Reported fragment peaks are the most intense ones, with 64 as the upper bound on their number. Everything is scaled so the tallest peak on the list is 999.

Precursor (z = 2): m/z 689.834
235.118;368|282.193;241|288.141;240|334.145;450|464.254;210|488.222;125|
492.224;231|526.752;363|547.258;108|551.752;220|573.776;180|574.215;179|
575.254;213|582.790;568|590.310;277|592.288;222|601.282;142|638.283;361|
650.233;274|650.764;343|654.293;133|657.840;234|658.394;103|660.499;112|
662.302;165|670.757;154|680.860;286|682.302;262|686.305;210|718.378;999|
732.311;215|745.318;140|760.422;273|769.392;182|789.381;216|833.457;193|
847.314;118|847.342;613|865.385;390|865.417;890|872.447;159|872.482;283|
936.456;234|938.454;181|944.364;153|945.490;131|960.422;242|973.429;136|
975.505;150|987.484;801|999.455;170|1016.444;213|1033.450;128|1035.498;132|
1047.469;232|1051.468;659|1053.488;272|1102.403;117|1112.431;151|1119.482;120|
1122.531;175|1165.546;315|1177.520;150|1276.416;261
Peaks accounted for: {"y6": 590.31, "y7 +Q": 718.38, "y8 +M[Oxidation]": 865.42, "y9 +A": 936.46, "y10 +D": 1051.47, "y11^2 +L": 582.79, "b11": 1119.48, "y10-64": 987.48, "y11-18^2": 573.78, "parent-64^2": 657.84}
Suggested sequence: DVLDAM[Oxidation]QADSGIK (near certain)
PTMs: oxidation on M6; Theoretical neutral mass: 1377.6446 Da; Intensity explained: 30%; Cleavages seen: 7 of 12; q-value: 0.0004; Residues whose order the peaks leave open: D1-V2, A8-G11, I12-K13

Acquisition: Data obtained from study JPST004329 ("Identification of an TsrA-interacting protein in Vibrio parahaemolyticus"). The study asks how the small protein TsrA represses the type III secretion system 2 regulator VtrB in Vibrio parahaemolyticus. His-tagged TsrA on Ni-NTA beads was incubated with bacterial lysate, and a co-purifying band of about 17 kDa was cut from an SDS-PAGE gel and identified by LC-MS/MS. The sample: organism: Vibrio parahaemolyticus; strain: RIMD2210633. The peptides come from proteins digested with trypsin.